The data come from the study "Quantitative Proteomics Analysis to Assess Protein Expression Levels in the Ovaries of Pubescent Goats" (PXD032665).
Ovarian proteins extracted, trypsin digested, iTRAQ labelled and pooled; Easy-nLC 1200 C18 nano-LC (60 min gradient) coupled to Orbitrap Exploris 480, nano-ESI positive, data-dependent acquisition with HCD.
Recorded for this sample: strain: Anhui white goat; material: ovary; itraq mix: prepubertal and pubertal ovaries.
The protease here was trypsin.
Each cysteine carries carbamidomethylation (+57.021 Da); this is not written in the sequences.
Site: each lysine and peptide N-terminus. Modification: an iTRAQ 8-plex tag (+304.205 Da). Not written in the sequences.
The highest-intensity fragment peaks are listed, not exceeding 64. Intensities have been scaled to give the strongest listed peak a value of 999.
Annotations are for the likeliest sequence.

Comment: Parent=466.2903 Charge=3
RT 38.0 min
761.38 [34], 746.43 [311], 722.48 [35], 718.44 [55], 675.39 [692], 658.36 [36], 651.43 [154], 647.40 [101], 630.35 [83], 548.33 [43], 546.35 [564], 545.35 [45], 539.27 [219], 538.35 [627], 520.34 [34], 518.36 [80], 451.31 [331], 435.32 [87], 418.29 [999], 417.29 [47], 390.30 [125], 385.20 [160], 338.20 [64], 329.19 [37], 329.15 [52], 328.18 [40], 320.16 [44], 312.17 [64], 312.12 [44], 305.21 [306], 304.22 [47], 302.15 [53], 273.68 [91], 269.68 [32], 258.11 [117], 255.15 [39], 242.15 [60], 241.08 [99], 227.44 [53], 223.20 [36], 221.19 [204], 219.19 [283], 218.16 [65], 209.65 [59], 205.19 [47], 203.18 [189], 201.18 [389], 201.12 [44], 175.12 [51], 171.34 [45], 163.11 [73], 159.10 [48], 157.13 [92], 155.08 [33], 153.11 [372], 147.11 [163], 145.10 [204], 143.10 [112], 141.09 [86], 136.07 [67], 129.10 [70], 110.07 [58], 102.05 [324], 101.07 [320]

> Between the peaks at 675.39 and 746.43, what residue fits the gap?
Delta = 71.04; match: alanine (A) (residue mass 71.04).

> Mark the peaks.
418.29	b(1)
675.39	b(3)
538.35	y(2)
546.35	b(2)
451.31	y(1)
102.05	Imm-E
101.07	Imm-Q
746.43	b(4)
305.21	intact tag
651.43	y(3)
390.30	a(1)
258.11	QE internal
647.40	a(3)
518.36	a(2)
658.36	b(3)-NH3
520.34	y(2)-H2O
269.68	y(2)++

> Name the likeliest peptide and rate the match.
LQEALSK
Reliability: firm, 99%